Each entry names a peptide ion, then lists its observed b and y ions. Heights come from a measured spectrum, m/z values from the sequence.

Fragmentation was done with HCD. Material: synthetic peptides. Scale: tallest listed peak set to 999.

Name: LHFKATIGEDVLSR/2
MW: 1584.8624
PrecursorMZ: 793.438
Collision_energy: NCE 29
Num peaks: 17
175.119 332 y1
251.150 999 b2
262.151 81 y2
398.219 595 b3
474.303 214 y4
526.314 80 b4
597.351 169 b5
668.367 329 y12²⁺
698.398 104 b6
736.896 273 y13²⁺
775.394 428 y7
888.479 243 y8
989.526 457 y9
1060.563 707 y10
1112.573 83 b10
1188.658 403 y11
1335.727 641 y12

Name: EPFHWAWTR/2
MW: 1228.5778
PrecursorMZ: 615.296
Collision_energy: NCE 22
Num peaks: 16
175.119 167 y1
227.103 39 b2
276.167 153 y2
374.171 48 b3
428.714 419 y6²⁺
462.246 267 y3
502.248 868 y7²⁺
511.230 205 b4
533.283 612 y4
550.775 925 y8²⁺
697.309 64 b5
719.362 999 y5
768.346 53 b6
856.421 337 y6
954.426 52 b7
1003.490 221 y7

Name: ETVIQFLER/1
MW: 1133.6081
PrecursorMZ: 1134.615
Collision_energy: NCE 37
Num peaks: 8
175.119 999 y1
231.098 235 b2
304.162 180 y2
330.166 832 b3
443.250 239 b4
564.314 156 y4
571.309 165 b5
805.457 107 y6

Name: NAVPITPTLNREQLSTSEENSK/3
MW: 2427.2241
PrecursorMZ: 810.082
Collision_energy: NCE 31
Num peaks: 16
147.113 42 y1
186.087 313 b2
234.145 36 y2
285.156 420 b3
348.188 52 y3
477.230 50 y4
606.273 31 y5
693.305 29 y6
868.427 19 y15²⁺
881.385 32 y8
916.953 311 y16²⁺
967.477 235 y17²⁺
994.469 27 y9
1024.019 52 y18²⁺
1072.545 999 y19²⁺
1832.898 26 y16

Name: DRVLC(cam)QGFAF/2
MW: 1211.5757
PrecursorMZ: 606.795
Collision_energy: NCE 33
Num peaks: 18
166.086 999 y1
237.123 590 y2
272.135 66 b2
322.663 68 b5²⁺
371.204 54 b3
384.192 14 y3
386.692 71 b6²⁺
415.203 369 b7²⁺
441.213 6 y4
484.288 239 b4
488.737 23 b8²⁺
569.272 10 y5
644.318 137 b5
729.302 5 y6
772.377 124 b6
829.398 653 b7
976.467 398 b8
1047.504 174 b9

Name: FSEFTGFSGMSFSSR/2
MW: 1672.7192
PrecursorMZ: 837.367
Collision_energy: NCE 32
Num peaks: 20
175.119 89 y1
235.108 152 b2
262.151 39 y2
349.183 87 y3
364.150 246 b3
496.251 81 y4
511.219 26 b4
583.283 187 y5
669.288 19 b6
714.324 104 y6
720.317 14 y13²⁺
771.345 379 y7
816.356 12 b7
858.377 726 y8
1005.446 312 y9
1062.467 999 y10
1163.515 747 y11
1310.583 315 y12
1439.626 84 y13
1526.658 42 y14

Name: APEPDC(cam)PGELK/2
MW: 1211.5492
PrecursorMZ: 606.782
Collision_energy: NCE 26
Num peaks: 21
147.113 56 y1
169.097 250 b2
260.197 138 y2
298.140 356 b3
389.239 10 y3
409.689 3 y7²⁺
446.261 12 y4
458.216 256 y8²⁺
510.219 35 b5
522.737 26 y9²⁺
543.314 172 y5
571.263 458 y10²⁺
670.250 26 b6
703.344 106 y6
818.371 52 y7
824.324 4 b8
915.424 999 y8
953.367 84 b9
1044.467 199 y9
1066.451 34 b10
1141.519 11 y10

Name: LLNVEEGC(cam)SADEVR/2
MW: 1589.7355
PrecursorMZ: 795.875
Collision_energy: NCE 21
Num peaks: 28
175.119 129 y1
227.175 150 b2
274.187 97 y2
341.218 411 b3
403.230 67 y3
440.287 333 b4
518.257 130 y4
569.329 207 b5
576.235 46 y10²⁺
589.294 90 y5
625.770 20 y11²⁺
676.326 183 y6
682.791 621 y12²⁺
698.372 209 b6
739.333 125 y13²⁺
755.393 54 b7
836.357 150 y7
893.378 692 y8
915.424 71 b8
1002.456 34 b9
1022.421 624 y9
1073.493 42 b10
1151.463 999 y10
1188.520 35 b11
1250.532 258 y11
1317.563 39 b12
1364.575 297 y12
1416.631 78 b13

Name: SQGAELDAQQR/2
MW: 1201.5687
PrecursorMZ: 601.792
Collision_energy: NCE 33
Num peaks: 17
175.119 87 y1
216.098 542 b2
273.119 246 b3
303.178 60 y2
309.154 20 y5²⁺
344.156 80 b4
431.236 75 y3
473.199 48 b5
494.246 13 y9²⁺
502.273 258 y4
558.276 41 y10²⁺
586.283 21 b6
617.300 446 y5
730.384 419 y6
859.427 392 y7
930.464 167 y8
987.485 999 y9

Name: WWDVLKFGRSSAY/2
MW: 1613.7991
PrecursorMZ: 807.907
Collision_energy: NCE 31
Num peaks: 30
182.081 213 y1
253.118 46 y2
340.150 6 y3
373.166 410 b2
394.190 22 y7²⁺
427.182 7 y4
458.238 89 y8²⁺
488.193 867 b3
514.780 59 y9²⁺
564.314 96 y10²⁺
583.283 80 y5
587.261 248 b4
594.819 37 b9²⁺
621.828 353 y11²⁺
640.305 511 y6
681.851 61 b11²⁺
700.345 102 b5
714.867 390 y12²⁺
717.370 138 b12²⁺
787.373 999 y7
828.440 16 b6
915.468 798 y8
975.509 49 b7
1028.552 646 y9
1032.530 8 b8
1127.621 261 y10
1188.631 10 b9
1242.648 727 y11
1362.695 9 b11
1428.727 92 y12

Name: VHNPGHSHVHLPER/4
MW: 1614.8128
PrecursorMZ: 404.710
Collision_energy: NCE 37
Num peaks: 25
175.119 490 y1
201.111 81 y3²⁺
237.135 500 b2
304.162 89 y2
326.182 45 y5²⁺
351.178 194 b3
375.716 9 y6²⁺
401.214 999 y3
433.704 94 b8²⁺
444.246 30 y7²⁺
487.762 37 y8²⁺
505.252 36 b5
506.255 10 y13³⁺
514.298 291 y4
556.291 26 y9²⁺
584.802 25 y10²⁺
633.329 29 y11²⁺
642.311 16 b6
651.357 290 y5
729.343 58 b7
750.426 132 y6
866.402 92 b8
887.485 62 y7
965.470 24 b9
974.517 55 y8

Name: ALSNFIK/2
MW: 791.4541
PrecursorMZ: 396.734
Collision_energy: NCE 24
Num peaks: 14
147.113 46 y1
185.128 178 b2
260.197 48 y2
261.158 3 y4²⁺
272.160 6 b3
304.674 2 y5²⁺
361.216 45 y6²⁺
386.203 1 b4
407.265 34 y3
521.308 41 y4
533.272 7 b5
608.340 999 y5
646.356 2 b6
721.424 89 y6

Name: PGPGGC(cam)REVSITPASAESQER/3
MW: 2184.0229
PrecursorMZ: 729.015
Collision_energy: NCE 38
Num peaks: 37
155.081 198 b2
175.119 246 y1
252.134 24 b3
304.162 29 y2
309.156 63 b4
341.658 15 b7²⁺
366.177 17 b5
406.179 113 b8²⁺
432.220 27 y3
455.714 95 b9²⁺
487.731 85 y9²⁺
499.230 209 b10²⁺
519.252 311 y4
555.772 31 b11²⁺
606.296 28 b12²⁺
648.295 158 y5
682.309 23 b7
719.332 192 y6
806.364 561 y7
811.352 47 b8
830.418 12 y15²⁺
877.401 437 y8
877.412 437 b18²⁺
910.420 51 b9
910.434 51 y16²⁺
938.945 13 y17²⁺
967.455 56 y18²⁺
974.454 999 y9
997.452 133 b10
1015.982 83 y19²⁺
1044.492 180 y20²⁺
1075.501 117 y10
1110.536 67 b11
1188.585 23 y11
1211.584 43 b12
1275.618 36 y12
1374.686 15 y13